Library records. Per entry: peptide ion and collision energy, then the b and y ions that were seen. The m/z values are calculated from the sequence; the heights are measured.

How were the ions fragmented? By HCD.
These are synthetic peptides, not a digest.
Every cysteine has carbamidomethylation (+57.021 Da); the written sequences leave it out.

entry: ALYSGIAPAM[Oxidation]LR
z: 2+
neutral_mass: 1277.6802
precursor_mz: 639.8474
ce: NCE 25
- 175.1190|2.0 y1
- 185.1284|21.0 b2
- 288.2030|2.0 y2
- 337.6863|2.0 y6(2+)
- 348.1918|17.0 b3
- 422.7391|1.0 y8(2+)
- 435.2238|10.0 b4
- 466.2551|2.0 y9(2+)
- 492.2453|21.0 b5
- 506.2755|1.0 y4
- 547.7868|19.0 y10(2+)
- 603.3283|100.0 y5
- 604.3288|21.0 y11(2+)
- 605.3293|19.0 b6
- 674.3654|100.0 y6
- 676.3665|14.0 b7
- 787.4495|21.0 y7
- 844.4709|41.0 y8
- 931.5030|49.0 y9
- 1094.5663|14.0 y10

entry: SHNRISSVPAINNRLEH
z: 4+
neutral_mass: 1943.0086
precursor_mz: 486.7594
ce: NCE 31
- 156.0768|100.0 y1
- 225.0982|24.6 b2
- 248.1248|7.7 b4(2+)
- 285.1194|4.6 y2
- 304.6668|6.2 b5(2+)
- 348.1828|9.2 b6(2+)
- 355.1930|20.0 y9(3+)
- 391.6988|21.5 y6(2+)
- 398.2034|4.6 y3
- 441.2330|30.8 b8(2+)
- 448.2408|9.2 y7(2+)
- 483.7594|7.7 y8(2+)
- 489.7594|6.2 b9(2+)
- 495.2422|3.1 b4
- 516.2781|3.1 b14(3+)
- 525.2780|16.9 b10(2+)
- 532.2858|67.7 y9(2+)
- 554.3045|10.8 y4
- 573.9798|35.4 y15(3+)
- 581.8200|3.1 y10(2+)
- 596.9870|6.2 b16(3+)
- 619.6661|3.1 y16(3+)
- 625.3360|6.2 y11(2+)
- 668.3475|4.6 y5
- 782.3904|18.5 y6
- 881.4588|13.8 b8
- 895.4744|4.6 y7
- 966.5115|3.1 y8
- 1063.5643|3.1 y9

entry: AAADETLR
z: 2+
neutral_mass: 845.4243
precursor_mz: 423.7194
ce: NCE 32
- 143.0815|48.0 b2
- 175.1190|14.0 y1
- 214.1186|4.0 b3
- 288.2030|5.0 y2
- 389.2507|18.0 y3
- 518.2933|49.0 y4
- 633.3203|59.0 y5
- 704.3574|100.0 y6
- 775.3945|18.0 y7

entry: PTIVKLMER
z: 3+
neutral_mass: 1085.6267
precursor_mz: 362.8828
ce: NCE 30
- 175.1190|60.0 y1
- 199.1077|23.0 b2
- 270.1812|1.0 b5(2+)
- 274.6467|1.0 y4(2+)
- 304.1616|19.0 y2
- 312.1918|22.0 b3
- 326.7232|2.0 b6(2+)
- 338.6942|20.0 y5(2+)
- 388.2284|14.0 y6(2+)
- 392.2435|4.0 b7(2+)
- 411.2602|8.0 b4
- 435.2020|81.0 y3
- 444.7704|7.0 y7(2+)
- 495.2943|15.0 y8(2+)
- 548.2861|100.0 y4
- 676.3810|70.0 y5
- 775.4495|70.0 y6

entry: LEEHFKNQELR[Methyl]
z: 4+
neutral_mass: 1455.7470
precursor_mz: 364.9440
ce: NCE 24
- 189.1346|13.0 y1
- 243.1339|5.0 b2
- 255.1214|3.0 b4(2+)
- 280.1635|1.0 y4(2+)
- 302.2187|39.0 y2
- 337.1850|2.0 y5(2+)
- 362.5332|56.0 y8(3+)
- 401.2325|19.0 y6(2+)
- 405.5474|18.0 y9(3+)
- 431.2613|27.0 y3
- 448.5616|100.0 y10(3+)
- 449.7245|1.0 b7(2+)
- 474.7667|44.0 y7(2+)
- 543.2961|33.0 y8(2+)
- 559.3198|18.0 y4
- 607.8174|3.0 y9(2+)
- 673.3628|15.0 y5
- 784.3988|1.0 b6
- 801.4577|3.0 y6
- 948.5261|1.0 y7